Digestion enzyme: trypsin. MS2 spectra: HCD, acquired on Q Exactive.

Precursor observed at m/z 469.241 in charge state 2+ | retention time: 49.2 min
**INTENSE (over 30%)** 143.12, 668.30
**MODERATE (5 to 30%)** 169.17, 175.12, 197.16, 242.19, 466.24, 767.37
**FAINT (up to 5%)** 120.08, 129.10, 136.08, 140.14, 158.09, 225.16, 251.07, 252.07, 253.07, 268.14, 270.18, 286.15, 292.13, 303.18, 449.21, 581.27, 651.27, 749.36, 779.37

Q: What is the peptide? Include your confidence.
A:
- (+57.02)-IVSDYQR - probable

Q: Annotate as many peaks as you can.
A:
  136.08 Imm-Y
  143.12 a1
  158.09 y1-NH3
  175.12 y1
  242.19 a2
  270.18 b2
  286.15 y2-NH3
  292.13 int(YQ)
  303.18 y2
  449.21 y3-NH3
  466.24 y3
  581.27 y4
  651.27 y5-NH3
  668.30 y5
  749.36 y6-H2O
  767.37 y6

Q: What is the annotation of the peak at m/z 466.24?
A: Peak m/z 466.24 -> y3: the last 3 residues (YQR), charge 1+.

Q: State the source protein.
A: Carboxypeptidase A4 (CPA4, Q9UI42), residues 198 to 204.

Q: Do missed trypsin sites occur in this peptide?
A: None.

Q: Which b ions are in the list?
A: b2.